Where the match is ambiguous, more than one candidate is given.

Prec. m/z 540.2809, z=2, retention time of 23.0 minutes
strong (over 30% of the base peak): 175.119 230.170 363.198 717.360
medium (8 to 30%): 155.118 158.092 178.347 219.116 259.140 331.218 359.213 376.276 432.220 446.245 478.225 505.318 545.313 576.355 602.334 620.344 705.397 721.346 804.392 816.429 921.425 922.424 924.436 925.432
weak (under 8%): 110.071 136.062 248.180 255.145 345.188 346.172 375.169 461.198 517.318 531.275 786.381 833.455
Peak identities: 175.119 [y1] | 363.198 [y3] | 478.225 [y4] | 721.346 [y7] | 359.213 [b1] | 446.245 [b2] | 545.313 [b3] | 602.334 [b4] | 717.360 [b5] | 804.392 [b6] | 158.092 [y1-NH3] | 259.140 [y2-NH3] | 345.188 [y3-H2O] | 346.172 [y3-NH3] | 461.198 [y4-NH3] | 786.381 [b6-H2O] | 331.218 [a1] | 517.318 [a3] | 531.275 [precursor-H2O^2+] | 230.170 [intact tag]
Match: (+229.16)-ESVGN(+0.98)STR
Posterior probability: 0.99
Could also be: n/a
Modifications: a TMT 6/10/11-plex tag on the N-terminus and deamidation on N5
Chemical formula: C40[13C]4H75N12[15N]O18
Precursor error: +1.4 ppm
Share of listed intensity explained: 63%
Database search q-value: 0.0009
Protein: Serine/threonine-protein phosphatase 2A activator (PTPA, Q15257)
Protein positions: 176-183
Protein's organism: Homo sapiens
Precursor neutral mass: 1078.547 Da

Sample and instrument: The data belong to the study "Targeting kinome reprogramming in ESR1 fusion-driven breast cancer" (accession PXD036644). Species in the dataset: Homo sapiens and Mus musculus. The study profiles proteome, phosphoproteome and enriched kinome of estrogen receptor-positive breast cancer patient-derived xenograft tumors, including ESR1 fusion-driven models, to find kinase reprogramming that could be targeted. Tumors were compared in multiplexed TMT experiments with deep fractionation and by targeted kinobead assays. Digest: trypsin. Fragmentation by HCD; spectra measured on LTQ Orbitrap.